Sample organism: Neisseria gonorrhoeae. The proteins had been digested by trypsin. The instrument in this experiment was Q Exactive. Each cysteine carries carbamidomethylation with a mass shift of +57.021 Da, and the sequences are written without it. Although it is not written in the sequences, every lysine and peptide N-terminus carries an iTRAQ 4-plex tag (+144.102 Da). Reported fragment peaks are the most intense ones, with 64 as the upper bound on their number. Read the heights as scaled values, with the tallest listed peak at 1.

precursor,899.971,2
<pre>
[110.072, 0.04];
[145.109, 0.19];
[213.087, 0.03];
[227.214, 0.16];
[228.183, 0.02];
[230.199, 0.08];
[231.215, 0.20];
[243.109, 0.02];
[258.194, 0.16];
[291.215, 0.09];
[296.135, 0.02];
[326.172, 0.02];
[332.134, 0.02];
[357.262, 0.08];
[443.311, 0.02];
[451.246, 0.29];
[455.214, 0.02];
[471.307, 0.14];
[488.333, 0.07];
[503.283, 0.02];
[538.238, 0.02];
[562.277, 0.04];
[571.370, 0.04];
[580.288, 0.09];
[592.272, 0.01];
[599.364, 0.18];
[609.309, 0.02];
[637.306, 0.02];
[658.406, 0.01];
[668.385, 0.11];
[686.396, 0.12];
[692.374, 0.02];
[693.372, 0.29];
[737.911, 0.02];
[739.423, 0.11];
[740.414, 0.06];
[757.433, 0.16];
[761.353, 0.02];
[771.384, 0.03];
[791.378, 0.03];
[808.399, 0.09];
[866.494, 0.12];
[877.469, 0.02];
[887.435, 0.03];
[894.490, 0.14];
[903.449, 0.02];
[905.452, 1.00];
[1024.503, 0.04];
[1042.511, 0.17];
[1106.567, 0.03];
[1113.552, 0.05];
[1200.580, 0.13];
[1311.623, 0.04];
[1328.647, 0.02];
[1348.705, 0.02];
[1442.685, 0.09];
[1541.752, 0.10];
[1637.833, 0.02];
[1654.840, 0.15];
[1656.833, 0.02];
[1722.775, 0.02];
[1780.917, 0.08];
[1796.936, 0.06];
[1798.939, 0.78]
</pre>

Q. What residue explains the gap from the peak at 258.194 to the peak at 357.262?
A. Taking the difference yields 99.068, in agreement with valine (V), residue mass 99.068.

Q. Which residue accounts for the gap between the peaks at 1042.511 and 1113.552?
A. Delta = 71.041; match: alanine (A) (residue mass 71.037).

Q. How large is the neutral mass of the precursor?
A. (m/z − 1.00728) × 2 = 1797.927 Da.

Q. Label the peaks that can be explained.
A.
immonium H	110.07
cleaved tag	145.11
int. PD	213.09
a1	230.20
int. NQ	243.11
b1	258.19
y1	291.22
int. SAH	296.14
int. PDL	326.17
b2	357.26
a3	443.31
y2	451.25
int. PDLE	455.21
b3	471.31
y3-H2O	562.28
a4	571.37
y3	580.29
b4	599.36
a5	658.41
b5-H2O	668.39
b5	686.40
y4	693.37
b6-H2O	739.42
b6	757.43
y12^2+	771.38
y5-NH3	791.38
y5	808.40
a7	866.49
b7-NH3	877.47
y6-H2O	887.44
b7	894.49
y6	905.45
y7-H2O	1024.50
y7	1042.51
b9	1106.57
y8	1113.55
y9	1200.58
y10-NH3	1311.62
y10	1328.65
b11	1348.71
y11	1442.69
y12	1541.75
prec	1798.94

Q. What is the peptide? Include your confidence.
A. IVNQSAHPDLECK
Probability: 99%

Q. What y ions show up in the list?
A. y1, y2, y3, y4, y5, y6, y7, y8, y9, y10, y11 and y12.

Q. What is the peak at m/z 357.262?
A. m/z 357.262 is labelled b2, which refers to the first 2 residues (IV), charge 1+.

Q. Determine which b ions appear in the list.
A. b1, b2, b3, b4, b5, b6, b7, b9 and b11.